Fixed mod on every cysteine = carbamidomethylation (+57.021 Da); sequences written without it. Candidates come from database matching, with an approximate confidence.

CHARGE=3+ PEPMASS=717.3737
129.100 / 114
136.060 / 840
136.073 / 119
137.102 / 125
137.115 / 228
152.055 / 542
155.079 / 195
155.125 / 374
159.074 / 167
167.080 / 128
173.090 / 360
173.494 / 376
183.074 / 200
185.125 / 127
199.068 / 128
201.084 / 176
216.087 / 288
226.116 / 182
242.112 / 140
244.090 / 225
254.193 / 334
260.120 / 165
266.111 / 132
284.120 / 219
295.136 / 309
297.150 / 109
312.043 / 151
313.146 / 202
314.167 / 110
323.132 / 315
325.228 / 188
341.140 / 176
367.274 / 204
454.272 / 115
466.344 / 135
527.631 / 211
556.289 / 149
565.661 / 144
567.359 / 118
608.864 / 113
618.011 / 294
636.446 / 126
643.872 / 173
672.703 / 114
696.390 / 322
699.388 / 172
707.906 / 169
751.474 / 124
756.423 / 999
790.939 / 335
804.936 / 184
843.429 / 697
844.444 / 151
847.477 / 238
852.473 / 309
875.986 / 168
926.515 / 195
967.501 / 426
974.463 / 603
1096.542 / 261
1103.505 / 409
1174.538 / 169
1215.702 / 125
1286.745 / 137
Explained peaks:
y1 +K[+8.0142]	155.13
y2 +V	254.19
y3 +I	367.27
y4 +V	466.34
y6 +GI	636.45
y7 +D	751.47
y11	1215.70
y12 +A	1286.75
y12++	643.87
y13++ +Q	707.91
y14++ +P	756.42
b2 +EA	201.08
y1-H2O	137.12
y13-NH3++	699.39
y15-H3PO4++	790.94
y16-H3PO4++	847.48
y17-H3PO4++	875.99
y18-H3PO4++	926.52
b2-H2O	183.07
b3-H2O	284.12
b4-H2O	341.14
b17-H3PO4++	843.43
a2	173.09
PQA internal	297.15
Leading candidate: EATGLS[+79.9663]PQAAQEK[+8.0142]DGIVIVK[+8.0142]
Posterior probability: 99%
Calculated mass: 2149.1003 Da; Share of listed intensity explained: 40%; Bonds covered: 11 of 19; Protein: Zinc finger protein with KRAB and SCAN domains 1 (ZKSCAN1, P17029); Protein positions: 8-27; Observed mass: 2149.099 Da

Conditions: The analysed material came from Homo sapiens. Instrument of acquisition: Orbitrap Fusion.